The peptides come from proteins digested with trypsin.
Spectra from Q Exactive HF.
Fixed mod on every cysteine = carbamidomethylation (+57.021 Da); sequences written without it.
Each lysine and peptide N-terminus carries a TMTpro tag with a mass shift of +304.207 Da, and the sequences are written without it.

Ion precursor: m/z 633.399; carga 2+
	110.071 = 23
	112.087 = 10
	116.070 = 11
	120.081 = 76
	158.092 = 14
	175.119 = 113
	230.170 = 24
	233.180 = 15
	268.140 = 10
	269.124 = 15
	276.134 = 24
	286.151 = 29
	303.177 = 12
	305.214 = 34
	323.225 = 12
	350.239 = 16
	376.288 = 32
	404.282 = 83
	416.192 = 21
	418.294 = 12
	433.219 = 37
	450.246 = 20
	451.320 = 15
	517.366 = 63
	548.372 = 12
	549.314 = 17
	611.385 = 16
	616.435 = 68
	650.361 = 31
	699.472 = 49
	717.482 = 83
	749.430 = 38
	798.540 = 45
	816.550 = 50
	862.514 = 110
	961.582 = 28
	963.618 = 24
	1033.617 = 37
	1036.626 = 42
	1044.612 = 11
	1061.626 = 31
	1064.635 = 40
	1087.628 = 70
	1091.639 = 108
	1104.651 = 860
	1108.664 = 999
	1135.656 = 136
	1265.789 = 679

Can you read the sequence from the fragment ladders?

For the precursor at m/z 633.399 in charge state 2+, the neutral mass is 1264.783 Da.

y-ion series, C-terminus onward, starting at 19.018 (water plus a proton):
y1 175.119: +156.101 = R
y2 303.177: +128.058 = Q
y3 450.246: +147.069 = F
y4 549.314: +99.068 = V
y5 650.361: +101.047 = T
y6 749.430: +99.069 = V
y7 862.514: +113.084 = L/I
MH+ exceeds the last y ion by 403.28, corresponding to V with the terminal +304.21

Here is the b series, read from the N-terminus and starting from a proton (1.007):
b1 404.282: +403.275 = V with the terminal +304.21
b2 517.366: +113.084 = L/I
b3 616.435: +99.069 = V
b4 717.482: +101.047 = T
b5 816.550: +99.068 = V
b6 963.618: +147.068 = F
Remainder from the last b ion to MH+ minus water: 284.16 = a gap that may be Q + R (this step gives no order)

For the matched peptide, VLVTVFQR, the calculated mass is 1264.783 Da. The ladders do not distinguish L from I.

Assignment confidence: 0.99
Fragment ions:
175.12	y1
303.18	y2
450.25	y3
549.31	y4
650.36	y5
749.43	y6
862.51	y7
404.28	b1
517.37	b2
616.44	b3
717.48	b4
816.55	b5
963.62	b6
158.09	y1-NH3
286.15	y2-NH3
433.22	y3-NH3
699.47	b4-H2O
798.54	b5-H2O
376.29	a1
1265.79	precursor
112.09	imm. R-NH3
120.08	imm. F
305.21	whole tag